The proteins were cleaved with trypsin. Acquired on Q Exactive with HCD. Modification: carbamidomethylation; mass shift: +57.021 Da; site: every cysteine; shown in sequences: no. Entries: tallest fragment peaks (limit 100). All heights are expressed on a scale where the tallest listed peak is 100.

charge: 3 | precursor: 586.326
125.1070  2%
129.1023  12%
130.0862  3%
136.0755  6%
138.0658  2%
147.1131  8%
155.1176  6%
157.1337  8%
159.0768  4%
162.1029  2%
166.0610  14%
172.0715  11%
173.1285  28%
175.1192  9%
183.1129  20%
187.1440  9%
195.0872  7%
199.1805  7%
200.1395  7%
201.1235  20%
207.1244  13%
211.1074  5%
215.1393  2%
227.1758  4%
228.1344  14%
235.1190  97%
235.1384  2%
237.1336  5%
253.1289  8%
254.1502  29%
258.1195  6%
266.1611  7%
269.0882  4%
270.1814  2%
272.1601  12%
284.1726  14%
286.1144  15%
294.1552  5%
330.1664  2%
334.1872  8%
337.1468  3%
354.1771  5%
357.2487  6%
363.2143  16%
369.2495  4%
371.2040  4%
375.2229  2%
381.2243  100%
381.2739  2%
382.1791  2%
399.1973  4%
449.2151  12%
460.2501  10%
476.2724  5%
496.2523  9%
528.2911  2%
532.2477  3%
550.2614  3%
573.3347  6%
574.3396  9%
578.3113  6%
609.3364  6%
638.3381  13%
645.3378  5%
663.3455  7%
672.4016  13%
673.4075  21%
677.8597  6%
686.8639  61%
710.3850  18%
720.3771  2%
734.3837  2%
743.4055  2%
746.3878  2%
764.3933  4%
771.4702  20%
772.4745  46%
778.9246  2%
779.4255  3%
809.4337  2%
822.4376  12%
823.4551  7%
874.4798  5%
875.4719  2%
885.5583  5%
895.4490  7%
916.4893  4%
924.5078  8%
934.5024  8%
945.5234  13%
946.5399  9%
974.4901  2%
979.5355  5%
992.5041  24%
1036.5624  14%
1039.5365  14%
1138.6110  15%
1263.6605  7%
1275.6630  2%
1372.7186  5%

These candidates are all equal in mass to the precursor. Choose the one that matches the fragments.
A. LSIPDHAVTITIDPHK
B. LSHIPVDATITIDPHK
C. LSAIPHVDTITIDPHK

The answer is C. Number of matched b and y ions: 14 for A, 12 for B and 20 for C.

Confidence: secure
Fragment assignments:
y1-H2O 129.1023
y1-NH3 130.0862
y1 147.1131
SA internal 159.0768
a2 173.1285
b2-H2O 183.1129
TI-CO internal 187.1440
b2 201.1235
PH-CO internal 207.1244
TI internal 215.1393
PH internal 235.1190
HV internal 237.1336
b3-H2O 254.1502
y2-H2O 266.1611
b3 272.1601
y2 284.1726
DTI internal 330.1664
PHV internal 334.1872
y3-H2O 363.2143
y3 381.2243
PHVD internal 449.2151
y4 496.2523
PHVDT internal 550.2614
y5 609.3364
y11^2+ 638.3381
PHVDTI internal 663.3455
y12-H2O^2+ 677.8597
y12^2+ 686.8639
y6 710.3850
y13^2+ 743.4055
y14^2+ 778.9246
y14^2+ isotope 779.4255
y15^2+ 822.4376
y7 823.4551
b9-H2O 916.4893
y8 924.5078
b9 934.5024
y9 1039.5365
y10 1138.6110
y11 1275.6630
y12 1372.7186